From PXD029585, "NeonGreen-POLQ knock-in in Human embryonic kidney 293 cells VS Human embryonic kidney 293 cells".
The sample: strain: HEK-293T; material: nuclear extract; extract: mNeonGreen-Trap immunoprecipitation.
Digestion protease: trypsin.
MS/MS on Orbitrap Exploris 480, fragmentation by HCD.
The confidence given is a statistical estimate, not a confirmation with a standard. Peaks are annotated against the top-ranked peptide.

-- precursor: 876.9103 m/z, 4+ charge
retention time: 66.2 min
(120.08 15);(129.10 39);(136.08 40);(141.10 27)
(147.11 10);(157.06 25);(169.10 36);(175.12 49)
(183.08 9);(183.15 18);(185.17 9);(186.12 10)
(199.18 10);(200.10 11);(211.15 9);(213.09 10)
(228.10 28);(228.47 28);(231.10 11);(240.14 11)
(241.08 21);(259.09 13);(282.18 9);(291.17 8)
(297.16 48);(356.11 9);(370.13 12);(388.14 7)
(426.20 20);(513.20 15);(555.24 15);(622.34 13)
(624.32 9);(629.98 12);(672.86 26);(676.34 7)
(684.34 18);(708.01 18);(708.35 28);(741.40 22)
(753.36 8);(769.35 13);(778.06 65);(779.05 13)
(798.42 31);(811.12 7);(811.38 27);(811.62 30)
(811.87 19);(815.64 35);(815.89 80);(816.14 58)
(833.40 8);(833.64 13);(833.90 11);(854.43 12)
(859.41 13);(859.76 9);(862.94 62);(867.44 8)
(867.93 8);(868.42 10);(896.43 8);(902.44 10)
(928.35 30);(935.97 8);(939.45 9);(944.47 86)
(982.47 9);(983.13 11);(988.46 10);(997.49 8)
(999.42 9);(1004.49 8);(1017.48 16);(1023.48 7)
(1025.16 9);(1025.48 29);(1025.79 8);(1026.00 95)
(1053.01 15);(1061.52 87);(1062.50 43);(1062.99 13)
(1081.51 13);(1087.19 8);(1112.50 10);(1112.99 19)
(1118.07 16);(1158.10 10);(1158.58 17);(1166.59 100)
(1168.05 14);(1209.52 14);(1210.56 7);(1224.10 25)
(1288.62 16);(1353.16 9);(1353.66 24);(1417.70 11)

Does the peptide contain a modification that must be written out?
None to report.

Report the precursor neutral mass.
With 1.00728 as the proton mass, (m/z − 1.00728) × 4 = 3503.612 Da.

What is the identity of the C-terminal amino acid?
Arginine (R)

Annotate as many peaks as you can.
y1 at 175.12, y10++ at 622.34, y11++ at 672.86, y12++ at 741.40, y13++ at 798.42, y14++ at 862.94, y15++ at 944.47, y15+++ at 629.98, y16++ at 1026.00, y16+++ at 684.34, y17++ at 1061.52, y17+++ at 708.01, y18++ at 1118.07, y19++ at 1166.59, y19+++ at 778.06, y20++ at 1224.10, y21++ at 1288.62, y21+++ at 859.41, y22++ at 1353.16, y22+++ at 902.44, y24+++ at 988.46, y27+++ at 1087.19, y14-NH3++ at 854.43, y15-NH3++ at 935.97, y16-NH3++ at 1017.48, y17-NH3++ at 1053.01, b2-H2O at 157.06, b3-H2O at 228.10, int. AP-CO at 141.10, int. AP at 169.10, int. PL-CO at 183.15, int. AQ at 200.10, int. PL at 211.15, int. DP at 213.09, int. EE-CO at 231.10, int. APA at 240.14, int. EE-H2O at 241.08, int. EE at 259.09, int. PLA at 282.18, int. PAQ at 297.16, int. EEE-H2O at 370.13, int. EEE at 388.14, int. PAQE at 426.20, int. PAQEE at 555.24, Imm-Y at 136.08, y17+++ M+1 at 708.35, y22++ M+1 at 1353.66

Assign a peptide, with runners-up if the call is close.
- SSAPAQEEEEDPLAYYENHTSQIEIVRQDR	firm, 99%